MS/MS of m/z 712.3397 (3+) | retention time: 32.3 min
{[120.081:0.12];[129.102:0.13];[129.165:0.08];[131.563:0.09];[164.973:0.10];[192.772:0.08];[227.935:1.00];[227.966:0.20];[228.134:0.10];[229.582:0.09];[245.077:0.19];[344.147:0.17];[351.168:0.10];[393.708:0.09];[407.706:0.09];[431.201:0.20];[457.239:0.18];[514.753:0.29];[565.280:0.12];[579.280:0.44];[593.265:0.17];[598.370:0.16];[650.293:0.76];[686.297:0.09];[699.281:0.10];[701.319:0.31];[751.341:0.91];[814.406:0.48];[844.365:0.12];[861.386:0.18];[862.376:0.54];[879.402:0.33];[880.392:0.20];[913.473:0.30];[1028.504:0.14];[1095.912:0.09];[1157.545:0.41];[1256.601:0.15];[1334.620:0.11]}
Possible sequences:
- KHGC[Carbamidomethyl]AFLVDEVQTGGGC[Propionamide]TGK: very low
Assigned peaks: y8 at 751.341; y7 at 650.293; y9-NH3 at 862.376; b7 at 814.406; b10^2 at 579.280; b10 at 1157.545; y9 at 879.402; b6 at 701.319; b8 at 913.473; b9^2 at 514.753; y9-H2O^2 at 431.201; internal DE at 245.077; y9-H2O at 861.386; b8^2 at 457.239; internal VDE at 344.147; y6 at 593.265; b11 at 1256.601; b9 at 1028.504; y1-H2O at 129.102; imm. F at 120.081; internal VQ at 228.134; b6^2 at 351.168; b7^2 at 407.706

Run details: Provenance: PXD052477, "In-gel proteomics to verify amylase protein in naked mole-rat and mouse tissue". The study's record names Mus musculus and Heterocephalus glaber. Sample details: extract: in-gel tryptic digest. Proteolysis: trypsin. Which instrument and fragmentation? Orbitrap Exploris 480 and HCD.